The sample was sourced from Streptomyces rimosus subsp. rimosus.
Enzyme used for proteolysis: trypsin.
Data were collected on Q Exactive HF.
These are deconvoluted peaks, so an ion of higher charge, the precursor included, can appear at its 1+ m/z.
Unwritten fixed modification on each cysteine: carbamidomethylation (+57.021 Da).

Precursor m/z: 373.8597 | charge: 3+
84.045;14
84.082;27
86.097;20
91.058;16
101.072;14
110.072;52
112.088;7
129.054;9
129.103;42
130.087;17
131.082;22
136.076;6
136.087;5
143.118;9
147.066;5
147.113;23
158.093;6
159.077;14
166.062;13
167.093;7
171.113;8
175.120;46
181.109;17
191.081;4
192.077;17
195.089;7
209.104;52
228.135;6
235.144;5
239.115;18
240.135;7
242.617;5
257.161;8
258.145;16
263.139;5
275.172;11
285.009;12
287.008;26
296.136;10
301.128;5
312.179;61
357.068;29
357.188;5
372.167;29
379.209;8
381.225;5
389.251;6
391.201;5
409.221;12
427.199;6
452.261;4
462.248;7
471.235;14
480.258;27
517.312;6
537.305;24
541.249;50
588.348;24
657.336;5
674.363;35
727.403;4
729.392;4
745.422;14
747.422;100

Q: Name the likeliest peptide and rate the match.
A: THGLAVGGDHR
Chance of being right: 99%

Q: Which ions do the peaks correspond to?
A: [(312.179, "y(2)"), (110.072, "imm(H)"), (541.249, "y(5)"), (175.120, "y(1)"), (480.258, "b(5)"), (86.097, "imm(L/I)"), (239.115, "b(2)"), (409.221, "b(4)"), (296.136, "b(3)"), (379.209, "int(HGLA)"), (462.248, "b(5)-H2O"), (112.088, "imm(R-NH3)"), (158.093, "y(1)-NH3"), (228.135, "int(AVG)"), (242.617, "y(4)++"), (381.225, "a(4)"), (452.261, "a(5)")]